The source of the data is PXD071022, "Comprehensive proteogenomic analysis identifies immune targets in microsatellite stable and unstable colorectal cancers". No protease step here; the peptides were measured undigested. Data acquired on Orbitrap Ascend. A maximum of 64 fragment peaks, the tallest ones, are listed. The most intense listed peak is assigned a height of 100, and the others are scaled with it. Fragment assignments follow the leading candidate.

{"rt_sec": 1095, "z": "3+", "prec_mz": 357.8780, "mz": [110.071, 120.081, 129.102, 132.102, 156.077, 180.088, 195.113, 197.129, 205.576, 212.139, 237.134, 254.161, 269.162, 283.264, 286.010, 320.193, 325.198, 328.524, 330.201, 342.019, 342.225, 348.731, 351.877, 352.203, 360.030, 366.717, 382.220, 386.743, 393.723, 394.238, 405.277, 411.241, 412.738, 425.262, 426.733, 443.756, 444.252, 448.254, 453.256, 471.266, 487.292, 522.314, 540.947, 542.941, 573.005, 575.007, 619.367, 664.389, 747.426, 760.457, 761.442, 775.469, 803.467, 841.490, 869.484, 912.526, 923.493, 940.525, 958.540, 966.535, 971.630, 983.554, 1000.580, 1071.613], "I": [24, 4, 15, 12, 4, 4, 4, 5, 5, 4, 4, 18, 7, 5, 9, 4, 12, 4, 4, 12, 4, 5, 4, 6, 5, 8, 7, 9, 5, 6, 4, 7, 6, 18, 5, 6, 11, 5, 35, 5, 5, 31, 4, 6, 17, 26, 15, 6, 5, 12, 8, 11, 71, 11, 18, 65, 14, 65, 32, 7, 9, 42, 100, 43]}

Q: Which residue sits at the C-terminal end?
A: Residue: leucine or isoleucine (L/I).

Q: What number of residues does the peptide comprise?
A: 9 amino acid residues.

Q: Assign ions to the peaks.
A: 132.102 (y1+ +L); 269.162 (y2+ +H); 425.262 (y3+ +R); 522.314 (y4+ +P); 619.367 (y5+ +P); 747.426 (y6+ +Q); 1000.580 (y8+ +PR); 325.198 (b3+ +APR); 453.256 (b4+ +Q); 803.467 (b7+ +PPR); 940.525 (b8+ +H); 443.756 (y7-NH3++); 983.554 (y8-NH3+); 393.723 (b7-NH3++); 923.493 (b8-NH3+); 775.469 (a7+); 912.526 (a8+); 351.877 (prec-H2O+++); 352.203 (prec-NH3+++); 1071.613 (prec+); 195.113 (int(PP)); 254.161 (int(PR)); 382.220 (int(PRQ)); 110.071 (imm H)

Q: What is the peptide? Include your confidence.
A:
#1 APRQPPRHL (confidence 99%)

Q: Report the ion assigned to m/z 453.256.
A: The ion b4+ gives the peak at m/z 453.256; it corresponds to the first 4 residues (APRQ), charge 1+.

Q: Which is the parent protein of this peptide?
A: Protein NYNRIN (NYNRIN, Q9P2P1), residues 751 to 759.